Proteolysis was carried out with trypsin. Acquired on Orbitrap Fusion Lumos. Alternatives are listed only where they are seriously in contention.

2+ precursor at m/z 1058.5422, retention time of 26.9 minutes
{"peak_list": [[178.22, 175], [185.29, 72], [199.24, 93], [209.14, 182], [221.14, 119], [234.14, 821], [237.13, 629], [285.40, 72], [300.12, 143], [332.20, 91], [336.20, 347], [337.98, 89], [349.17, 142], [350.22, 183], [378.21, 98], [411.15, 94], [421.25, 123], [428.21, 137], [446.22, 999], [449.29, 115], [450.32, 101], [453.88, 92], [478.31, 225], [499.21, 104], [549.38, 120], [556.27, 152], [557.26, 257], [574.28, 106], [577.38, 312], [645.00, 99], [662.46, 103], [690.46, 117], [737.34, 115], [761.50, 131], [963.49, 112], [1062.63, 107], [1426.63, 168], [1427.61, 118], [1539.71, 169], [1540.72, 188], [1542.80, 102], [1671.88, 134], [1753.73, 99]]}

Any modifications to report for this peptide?
Modifications to report: none.

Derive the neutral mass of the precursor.
2115.070 Da, calculated as (m/z − 1.00728) × 2.

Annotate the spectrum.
[(209.14, "int VH-CO"), (234.14, "y2"), (237.13, "int VH"), (300.12, "int PDS"), (336.20, "int VHV"), (349.17, "y3"), (350.22, "int IVH"), (421.25, "int HVLA"), (428.21, "y4-H2O"), (446.22, "y4"), (449.29, "int IVHV"), (450.32, "a4"), (478.31, "b4"), (549.38, "a5"), (556.27, "y5-H2O"), (557.26, "y5-NH3"), (574.28, "y5"), (577.38, "b5"), (662.46, "a6"), (690.46, "b6"), (737.34, "y6"), (761.50, "b7"), (1062.63, "b10"), (1426.63, "y13"), (1539.71, "y14"), (1540.72, "y14 isotope"), (1542.80, "b14")]

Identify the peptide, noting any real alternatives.
1. KIVHVLASVDESTYQPDSK (confidence 99%)

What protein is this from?
Hypothetical lipoprotein (Fjoh_4608, A5FB14), residues 189 to 207.

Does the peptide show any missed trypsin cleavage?
1 found, after K1.